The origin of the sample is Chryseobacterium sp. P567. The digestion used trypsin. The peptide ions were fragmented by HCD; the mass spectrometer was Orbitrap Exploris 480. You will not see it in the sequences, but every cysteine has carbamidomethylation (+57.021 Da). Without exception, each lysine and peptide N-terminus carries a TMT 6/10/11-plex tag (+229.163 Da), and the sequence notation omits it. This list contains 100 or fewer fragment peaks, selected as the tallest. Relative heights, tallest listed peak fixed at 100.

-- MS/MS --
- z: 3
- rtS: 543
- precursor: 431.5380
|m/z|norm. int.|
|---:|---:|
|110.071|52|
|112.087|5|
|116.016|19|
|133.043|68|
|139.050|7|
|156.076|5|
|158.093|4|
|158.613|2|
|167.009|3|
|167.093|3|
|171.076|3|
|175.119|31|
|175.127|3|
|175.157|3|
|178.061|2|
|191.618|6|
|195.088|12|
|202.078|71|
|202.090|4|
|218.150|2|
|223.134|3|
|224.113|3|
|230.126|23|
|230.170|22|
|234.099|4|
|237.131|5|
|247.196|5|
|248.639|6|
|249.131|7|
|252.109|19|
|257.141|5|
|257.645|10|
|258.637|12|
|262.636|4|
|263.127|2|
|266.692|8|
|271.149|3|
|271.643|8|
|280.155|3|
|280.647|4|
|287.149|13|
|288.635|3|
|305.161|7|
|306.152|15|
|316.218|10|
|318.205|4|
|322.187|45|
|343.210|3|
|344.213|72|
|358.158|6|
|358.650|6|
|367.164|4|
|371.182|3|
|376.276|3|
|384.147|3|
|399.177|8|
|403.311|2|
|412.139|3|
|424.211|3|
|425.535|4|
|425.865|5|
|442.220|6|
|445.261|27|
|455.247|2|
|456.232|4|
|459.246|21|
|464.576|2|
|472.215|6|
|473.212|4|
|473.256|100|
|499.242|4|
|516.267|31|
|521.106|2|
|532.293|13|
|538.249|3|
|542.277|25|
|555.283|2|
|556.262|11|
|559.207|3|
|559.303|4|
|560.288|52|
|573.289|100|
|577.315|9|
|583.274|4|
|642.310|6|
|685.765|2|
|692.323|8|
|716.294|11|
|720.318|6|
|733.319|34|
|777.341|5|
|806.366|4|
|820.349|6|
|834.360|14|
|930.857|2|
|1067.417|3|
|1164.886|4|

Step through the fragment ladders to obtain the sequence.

For precursor m/z 431.5380 and charge 3+: neutral mass 1291.592 Da.

Take water plus a proton (19.018) as the start and read the y series from the C-terminus:
y1 175.119: +156.101 = R
y2 322.187: +147.068 = F
y3 459.246: +137.059 = H
y4 516.267: +57.021 = G
y5 573.289: +57.022 = G
y6 733.319: +160.030 = C(+57.02)
y7 820.349: +87.030 = S
How far from the last y ion to MH+? 472.25 = a gap that fits D + Q, or E + N, or G + W, after taking off the terminal +229.16 (order open)

b series read N-terminus first; origin at a proton (1.007):
b1 344.213: +343.206 = N with the terminal +229.16
b2 473.256: +129.043 = E
b3 560.288: +87.032 = S
b4 720.318: +160.030 = C(+57.02)
b5 777.341: +57.023 = G
b6 834.360: +57.019 = G
End of the b ladder to MH+ - H2O: 440.23 = a gap (residues unknown)

Answer: the peptide is NESCGGHFR, with calculated mass 1291.593 Da.

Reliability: 0.99
Peak labels:
y5+ 573.289
b2+ 473.256
b1+ 344.213
immonium C(cam) 133.043
b3+ 560.288
immonium H 110.071
y2+ 322.187
y6+ 733.319
y4+ 516.267
y1+ 175.119
a2+ 445.261
b3-H2O+ 542.277
y3++ 230.126
intact tag 230.170
y3+ 459.246
int(GGH) 252.109
b6+ 834.360
a3+ 532.293
y5++ 287.149
y4++ 258.637
int(GH) 195.088
y6-NH3+ 716.294
y5-NH3+ 556.262
a1+ 316.218
int(GGHF) 399.177
a4+ 692.323
y2-NH3+ 305.161
y6-NH3++ 358.650
y7+ 820.349
y3-NH3+ 442.220
b4+ 720.318
b5+ 777.341
immonium R-NH3 112.087
parent-NH3+++ 425.865
y1-NH3+ 158.093
a6+ 806.366
y4-NH3+ 499.242
y6++ 367.164
parent-H2O+++ 425.535
b2-NH3+ 456.232
int(GH-CO) 167.093
int(CGGH) 412.139
b2-H2O+ 455.247